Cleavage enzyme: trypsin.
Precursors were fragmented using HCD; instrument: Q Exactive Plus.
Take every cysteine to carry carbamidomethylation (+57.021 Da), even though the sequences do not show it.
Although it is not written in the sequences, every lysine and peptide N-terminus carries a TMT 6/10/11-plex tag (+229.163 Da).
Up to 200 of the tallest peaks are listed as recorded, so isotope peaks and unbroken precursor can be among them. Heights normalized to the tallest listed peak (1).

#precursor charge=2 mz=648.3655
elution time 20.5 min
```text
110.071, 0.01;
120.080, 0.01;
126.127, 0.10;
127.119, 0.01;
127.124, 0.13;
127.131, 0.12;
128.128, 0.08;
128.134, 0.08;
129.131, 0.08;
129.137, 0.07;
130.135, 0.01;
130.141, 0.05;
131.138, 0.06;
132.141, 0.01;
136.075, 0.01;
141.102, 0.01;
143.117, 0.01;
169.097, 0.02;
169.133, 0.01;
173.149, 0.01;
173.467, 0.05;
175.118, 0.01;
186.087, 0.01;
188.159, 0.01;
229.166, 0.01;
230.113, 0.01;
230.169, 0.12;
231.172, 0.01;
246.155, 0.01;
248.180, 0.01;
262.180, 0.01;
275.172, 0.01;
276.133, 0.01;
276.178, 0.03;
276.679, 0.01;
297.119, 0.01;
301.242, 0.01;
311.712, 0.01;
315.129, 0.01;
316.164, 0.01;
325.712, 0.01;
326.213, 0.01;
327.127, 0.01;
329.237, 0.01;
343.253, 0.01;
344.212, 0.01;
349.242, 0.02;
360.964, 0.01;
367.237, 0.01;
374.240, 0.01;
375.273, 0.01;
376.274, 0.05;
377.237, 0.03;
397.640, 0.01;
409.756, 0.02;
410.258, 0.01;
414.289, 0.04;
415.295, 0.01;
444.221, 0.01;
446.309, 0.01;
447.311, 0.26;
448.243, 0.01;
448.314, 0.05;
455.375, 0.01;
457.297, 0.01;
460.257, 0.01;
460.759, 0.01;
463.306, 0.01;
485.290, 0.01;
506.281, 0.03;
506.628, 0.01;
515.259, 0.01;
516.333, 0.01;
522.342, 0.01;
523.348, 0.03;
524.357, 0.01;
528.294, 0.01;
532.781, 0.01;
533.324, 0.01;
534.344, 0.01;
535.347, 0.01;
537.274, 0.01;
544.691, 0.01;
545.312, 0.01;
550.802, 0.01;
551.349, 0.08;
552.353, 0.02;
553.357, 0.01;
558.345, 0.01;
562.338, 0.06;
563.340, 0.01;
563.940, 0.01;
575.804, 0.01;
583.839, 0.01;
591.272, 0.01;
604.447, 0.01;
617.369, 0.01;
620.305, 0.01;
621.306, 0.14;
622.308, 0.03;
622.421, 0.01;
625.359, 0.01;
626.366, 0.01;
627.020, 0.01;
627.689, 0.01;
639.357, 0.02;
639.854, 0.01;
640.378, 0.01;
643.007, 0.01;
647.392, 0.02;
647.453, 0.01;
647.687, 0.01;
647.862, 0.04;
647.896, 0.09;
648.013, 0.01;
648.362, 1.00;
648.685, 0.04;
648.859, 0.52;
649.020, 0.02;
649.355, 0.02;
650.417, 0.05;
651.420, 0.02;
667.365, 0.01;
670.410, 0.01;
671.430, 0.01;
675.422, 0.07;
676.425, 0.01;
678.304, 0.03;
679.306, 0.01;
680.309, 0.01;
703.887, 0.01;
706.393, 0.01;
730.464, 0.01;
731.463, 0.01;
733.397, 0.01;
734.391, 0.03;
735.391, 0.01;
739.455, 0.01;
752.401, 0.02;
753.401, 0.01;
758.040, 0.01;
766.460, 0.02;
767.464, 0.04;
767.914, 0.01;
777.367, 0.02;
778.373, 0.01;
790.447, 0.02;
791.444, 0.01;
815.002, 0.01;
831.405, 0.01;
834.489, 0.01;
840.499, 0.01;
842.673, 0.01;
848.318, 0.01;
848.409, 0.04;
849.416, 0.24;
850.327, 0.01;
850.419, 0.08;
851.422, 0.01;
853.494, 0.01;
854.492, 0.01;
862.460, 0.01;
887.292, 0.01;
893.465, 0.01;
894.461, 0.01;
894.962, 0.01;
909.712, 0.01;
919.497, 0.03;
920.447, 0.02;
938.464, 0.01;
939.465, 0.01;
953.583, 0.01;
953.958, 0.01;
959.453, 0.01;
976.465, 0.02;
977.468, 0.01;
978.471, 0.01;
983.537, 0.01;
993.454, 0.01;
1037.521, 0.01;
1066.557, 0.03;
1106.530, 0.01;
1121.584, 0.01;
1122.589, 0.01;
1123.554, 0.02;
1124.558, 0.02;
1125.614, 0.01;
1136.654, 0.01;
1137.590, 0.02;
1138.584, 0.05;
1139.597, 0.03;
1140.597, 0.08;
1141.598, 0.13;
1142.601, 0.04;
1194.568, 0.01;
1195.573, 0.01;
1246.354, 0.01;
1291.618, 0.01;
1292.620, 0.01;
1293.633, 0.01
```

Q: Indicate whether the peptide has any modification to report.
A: Yes; deamidation on N5.

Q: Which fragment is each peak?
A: 120.080: immonium F | 126.127: reporter | 127.119: reporter | 127.124: reporter | 127.131: reporter | 128.128: reporter | 128.134: reporter | 129.131: reporter | 129.137: reporter | 130.135: reporter | 130.141: reporter | 131.138: reporter | 132.141: reporter isotope | 230.169: whole tag | 231.172: whole tag isotope | 349.242: a1 | 376.274: y1 | 377.237: b1 | 447.311: y2 | 448.314: y2 isotope | 506.281: b2 | 545.312: y3-NH3 | 562.338: y3 | 563.340: y3 isotope | 621.306: b3 | 622.308: b3 isotope | 639.357: parent-H2O 2+ | 639.854: parent-H2O 2+ isotope | 648.362: parent 2+ | 648.859: parent 2+ isotope | 649.355: parent 2+ 2nd isotope | 675.422: y4 | 676.425: y4 isotope | 706.393: a4 | 734.391: b4 | 735.391: b4 isotope | 790.447: y5 | 791.444: y5 isotope | 831.405: b5-H2O | 849.416: b5 | 850.419: b5 isotope | 851.422: b5 2nd isotope | 919.497: y6 | 920.447: b6

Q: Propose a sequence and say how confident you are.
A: FEDLN[Deamidated]AK
Match confidence: 99%
Could also be: -

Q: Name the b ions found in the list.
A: b1, b2, b3, b4, b5 and b6.

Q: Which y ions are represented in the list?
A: y1, y2, y3, y4, y5 and y6.

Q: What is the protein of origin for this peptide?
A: Ribosome-associated molecular chaperone SSB1 (SSB1, G0SCU5, Chaetomium thermophilum), residues 306 to 312.